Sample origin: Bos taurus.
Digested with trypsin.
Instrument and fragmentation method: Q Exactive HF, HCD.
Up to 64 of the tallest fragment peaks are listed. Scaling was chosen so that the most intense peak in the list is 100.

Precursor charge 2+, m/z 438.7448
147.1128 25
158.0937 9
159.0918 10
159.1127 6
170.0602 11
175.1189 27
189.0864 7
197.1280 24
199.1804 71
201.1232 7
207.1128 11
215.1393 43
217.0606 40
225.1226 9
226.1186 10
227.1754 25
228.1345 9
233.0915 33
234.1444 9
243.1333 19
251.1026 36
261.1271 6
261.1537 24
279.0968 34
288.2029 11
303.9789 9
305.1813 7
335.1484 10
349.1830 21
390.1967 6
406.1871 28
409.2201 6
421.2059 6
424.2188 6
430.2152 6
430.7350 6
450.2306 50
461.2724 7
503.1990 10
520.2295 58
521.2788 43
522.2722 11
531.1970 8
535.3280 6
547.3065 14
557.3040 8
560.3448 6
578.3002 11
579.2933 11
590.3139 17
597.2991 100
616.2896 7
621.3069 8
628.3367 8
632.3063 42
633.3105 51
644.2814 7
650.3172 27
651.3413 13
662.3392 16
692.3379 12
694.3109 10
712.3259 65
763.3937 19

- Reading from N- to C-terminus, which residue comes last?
  K, that is, lysine.

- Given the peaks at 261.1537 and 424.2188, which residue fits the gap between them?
  The two peaks differ by 163.0651; this matches tyrosine (Y), residue mass 163.0633.

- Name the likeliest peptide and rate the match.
  IIEPYNK
Confidence: 99%

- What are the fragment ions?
  - 199.1804: a2
- 521.2788: y4
- 632.3063: y5-H2O
- 650.3172: y5
- 147.1128: y1
- 227.1754: b2
- 261.1537: y2
- 763.3937: y6
- 424.2188: y3
Likely interfering peptide: YDFTSSR, 2+, precursor 438.20. Ions: y1 175.1189, b2 279.0968, y3 349.1830, y4 450.2306, y5 597.2991, y6 712.3259